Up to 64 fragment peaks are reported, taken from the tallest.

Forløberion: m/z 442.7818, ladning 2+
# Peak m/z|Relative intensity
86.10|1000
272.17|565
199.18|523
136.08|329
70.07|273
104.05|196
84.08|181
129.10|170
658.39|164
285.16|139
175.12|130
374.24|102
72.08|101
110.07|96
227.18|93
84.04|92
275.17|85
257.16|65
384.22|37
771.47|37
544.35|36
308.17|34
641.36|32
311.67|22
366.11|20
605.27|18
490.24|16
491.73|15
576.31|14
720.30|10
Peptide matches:
#1 IINGIVQK - high, 99%
PTMs: none; Calculated monoisotopic mass: 883.5491 Da; Mass error: -0.1 ppm; Cleavages seen: 5 of 7; Protein: Pre-mRNA cleavage complex 2 protein Pcf11 (Pcf11, G3X9Z4); Location: 450-457; Measured neutral mass: 883.549 Da
Assignments: 275.17 [y2] | 374.24 [y3] | 544.35 [y5] | 658.39 [y6] | 771.47 [y7] | 227.18 [b2] | 129.10 [y1-H2O] | 257.16 [y2-H2O] | 641.36 [y6-NH3] | 199.18 [a2] | 285.16 [internal-ING] | 384.22 [internal-NGIV] | 72.08 [immonium V] | 84.04 [immonium Q-NH3] | 84.08 [immonium K-NH3] | 86.10 [immonium L/I]

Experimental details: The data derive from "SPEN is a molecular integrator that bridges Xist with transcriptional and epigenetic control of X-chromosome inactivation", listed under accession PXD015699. Organism of origin: Mus musculus. Conditions of this sample: material: nuclear extract; extract: GFP-trap immunoprecipitate. The digest was prepared with trypsin. The instrument in this experiment was Q Exactive HF-X; ions were fragmented by HCD.